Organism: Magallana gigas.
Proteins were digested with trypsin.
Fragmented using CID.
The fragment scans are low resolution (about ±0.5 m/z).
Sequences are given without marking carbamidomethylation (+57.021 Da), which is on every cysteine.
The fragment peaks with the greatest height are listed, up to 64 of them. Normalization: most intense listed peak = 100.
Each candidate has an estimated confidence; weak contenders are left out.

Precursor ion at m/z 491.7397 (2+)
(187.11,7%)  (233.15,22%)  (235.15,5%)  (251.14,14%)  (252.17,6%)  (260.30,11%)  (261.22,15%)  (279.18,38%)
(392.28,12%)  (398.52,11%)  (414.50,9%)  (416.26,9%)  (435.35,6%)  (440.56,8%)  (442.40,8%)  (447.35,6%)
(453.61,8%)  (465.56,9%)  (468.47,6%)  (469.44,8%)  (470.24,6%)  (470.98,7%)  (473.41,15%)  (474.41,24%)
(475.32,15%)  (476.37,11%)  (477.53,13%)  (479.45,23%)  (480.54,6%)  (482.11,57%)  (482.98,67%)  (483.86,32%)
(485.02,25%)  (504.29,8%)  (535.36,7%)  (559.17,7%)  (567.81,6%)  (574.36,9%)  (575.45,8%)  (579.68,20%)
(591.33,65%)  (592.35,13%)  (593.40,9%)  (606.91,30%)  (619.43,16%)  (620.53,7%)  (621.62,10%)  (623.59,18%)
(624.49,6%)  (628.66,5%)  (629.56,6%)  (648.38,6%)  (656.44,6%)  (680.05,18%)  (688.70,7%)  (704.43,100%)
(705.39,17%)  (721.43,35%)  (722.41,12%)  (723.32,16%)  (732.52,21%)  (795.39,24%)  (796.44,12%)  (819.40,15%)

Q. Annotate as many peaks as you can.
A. {"y2": 260.30, "y4": 504.29, "y5": 591.33, "y6": 704.43, "y7": 819.40, "b2": 279.18, "b3": 392.28, "b6": 723.32, "y5-NH3": 574.36, "b2-H2O": 261.22, "a2": 251.14, "prec-H2O²⁺": 482.98, "y5 isotope": 592.35, "y6 isotope": 705.39}

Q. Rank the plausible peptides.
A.
#1 YDISEDLK | very strong, 98%

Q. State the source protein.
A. Dipeptidyl peptidase 4 (A0A8W8KRD3), residues 123 to 130; it is shared, with other genes numbering 1.

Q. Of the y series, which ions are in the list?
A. y2, y4, y5, y6 and y7.

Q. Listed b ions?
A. b2, b3 and b6.